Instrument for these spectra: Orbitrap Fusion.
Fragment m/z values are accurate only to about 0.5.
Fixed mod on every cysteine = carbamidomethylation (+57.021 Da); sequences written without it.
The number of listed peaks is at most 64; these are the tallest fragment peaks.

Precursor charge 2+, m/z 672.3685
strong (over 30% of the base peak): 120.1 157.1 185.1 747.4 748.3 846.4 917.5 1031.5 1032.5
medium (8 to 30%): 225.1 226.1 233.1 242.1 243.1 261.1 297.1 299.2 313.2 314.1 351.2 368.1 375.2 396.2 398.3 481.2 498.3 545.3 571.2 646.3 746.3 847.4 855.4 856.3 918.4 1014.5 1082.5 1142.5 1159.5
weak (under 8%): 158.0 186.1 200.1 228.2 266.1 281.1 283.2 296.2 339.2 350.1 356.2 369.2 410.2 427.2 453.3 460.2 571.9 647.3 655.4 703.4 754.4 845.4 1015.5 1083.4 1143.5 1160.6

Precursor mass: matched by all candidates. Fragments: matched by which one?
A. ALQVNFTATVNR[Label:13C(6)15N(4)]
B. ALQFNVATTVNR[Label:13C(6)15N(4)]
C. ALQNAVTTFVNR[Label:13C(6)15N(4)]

It's C: ALQNAVTTFVNR[Label:13C(6)15N(4)].

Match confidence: very high
Matched peaks: y2 = 299.2, y3 = 398.3, y4 = 545.3, y5 = 646.3, y6 = 747.4, y7 = 846.4, y8 = 917.5, y9 = 1031.5, b3 = 313.2, b4 = 427.2, b5 = 498.3, y2-H2O = 281.1, y9-NH3 = 1014.5, b3-NH3 = 296.2, b4-NH3 = 410.2, b5-NH3 = 481.2, a2 = 157.1, y1 or b2 = 185.1, b11-NH3 or y10-NH3 = 1142.5, y10 or b11 = 1159.5, imm. F = 120.1, y5 13C = 647.3, y6 13C = 748.3, y7 13C = 847.4, y8 13C = 918.4, y9-NH3 13C = 1015.5, y9 13C = 1032.5